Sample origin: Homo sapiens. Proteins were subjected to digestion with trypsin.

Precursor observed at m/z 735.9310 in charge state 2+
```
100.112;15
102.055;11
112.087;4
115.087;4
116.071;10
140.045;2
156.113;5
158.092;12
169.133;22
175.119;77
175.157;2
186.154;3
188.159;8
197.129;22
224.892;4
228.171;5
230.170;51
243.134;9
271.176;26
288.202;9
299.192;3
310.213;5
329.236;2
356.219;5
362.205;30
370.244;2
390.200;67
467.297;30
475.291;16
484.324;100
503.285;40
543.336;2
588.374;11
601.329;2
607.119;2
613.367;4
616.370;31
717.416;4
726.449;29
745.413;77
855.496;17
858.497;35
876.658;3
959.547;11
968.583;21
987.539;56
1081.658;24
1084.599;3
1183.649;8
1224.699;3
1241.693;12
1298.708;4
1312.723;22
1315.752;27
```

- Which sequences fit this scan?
  [TMT6plex]-C[Carbamidomethyl]LIELEPVLR (confidence 99%)

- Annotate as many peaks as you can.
  immonium E	102.055
immonium R-NH3	112.087
y1-NH3	158.092
int(PV-CO)	169.133
y1	175.119
int(PV)	197.129
tag ion	230.170
int(IE)	243.134
y2-NH3	271.176
y2	288.202
int(PVL)	310.213
int(LIE)	356.219
a1	362.205
y3-NH3	370.244
b1	390.200
y4-NH3	467.297
a2	475.291
y4	484.324
b2	503.285
a3	588.374
y5	613.367
b3	616.370
a4	717.416
y6	726.449
b4	745.413
y7	855.496
b5	858.497
a6	959.547
y8	968.583
b6	987.539
y9	1081.658
b7	1084.599
b8	1183.649